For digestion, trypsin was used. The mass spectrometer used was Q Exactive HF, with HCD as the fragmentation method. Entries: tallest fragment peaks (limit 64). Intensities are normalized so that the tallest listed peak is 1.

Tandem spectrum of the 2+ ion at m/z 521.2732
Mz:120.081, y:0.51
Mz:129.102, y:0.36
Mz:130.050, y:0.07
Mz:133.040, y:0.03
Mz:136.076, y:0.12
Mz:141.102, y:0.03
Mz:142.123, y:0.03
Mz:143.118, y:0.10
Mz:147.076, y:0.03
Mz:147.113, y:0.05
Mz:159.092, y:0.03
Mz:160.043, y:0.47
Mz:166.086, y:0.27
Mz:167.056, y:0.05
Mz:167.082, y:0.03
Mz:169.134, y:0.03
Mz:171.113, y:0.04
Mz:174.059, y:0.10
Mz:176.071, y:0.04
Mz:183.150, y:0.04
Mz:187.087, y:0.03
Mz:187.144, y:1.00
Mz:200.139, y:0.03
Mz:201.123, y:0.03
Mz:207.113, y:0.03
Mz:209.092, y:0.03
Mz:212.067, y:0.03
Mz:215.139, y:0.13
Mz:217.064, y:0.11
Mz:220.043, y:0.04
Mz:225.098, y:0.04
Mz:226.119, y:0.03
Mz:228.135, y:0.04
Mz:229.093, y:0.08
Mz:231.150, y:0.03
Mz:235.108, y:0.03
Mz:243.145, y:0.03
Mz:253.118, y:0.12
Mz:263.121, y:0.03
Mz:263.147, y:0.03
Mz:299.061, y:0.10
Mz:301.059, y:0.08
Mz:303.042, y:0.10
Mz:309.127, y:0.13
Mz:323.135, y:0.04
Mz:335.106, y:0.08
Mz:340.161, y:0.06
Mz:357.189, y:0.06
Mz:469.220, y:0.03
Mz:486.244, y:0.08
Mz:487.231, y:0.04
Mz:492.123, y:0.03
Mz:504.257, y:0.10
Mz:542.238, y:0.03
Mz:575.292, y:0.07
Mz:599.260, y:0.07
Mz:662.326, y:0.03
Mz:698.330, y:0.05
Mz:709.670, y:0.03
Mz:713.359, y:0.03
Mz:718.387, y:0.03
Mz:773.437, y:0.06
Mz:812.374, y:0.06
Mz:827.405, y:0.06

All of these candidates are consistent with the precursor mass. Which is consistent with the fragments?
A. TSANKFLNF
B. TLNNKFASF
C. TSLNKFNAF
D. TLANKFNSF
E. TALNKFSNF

Which one? B, TLNNKFASF. Matched b and y ion counts: 1 for A, 7 for B, 1 for C, 4 for D and 1 for E.

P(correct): 0.95
Fragment annotation: 187.14 -> a2, 120.08 -> imm. F, 166.09 -> y1, 215.14 -> b2, 253.12 -> y2, 504.26 -> internal NNKF, 357.19 -> y6 2+, 827.41 -> y7, 718.39 -> b6, 713.36 -> y6, 235.11 -> y2-H2O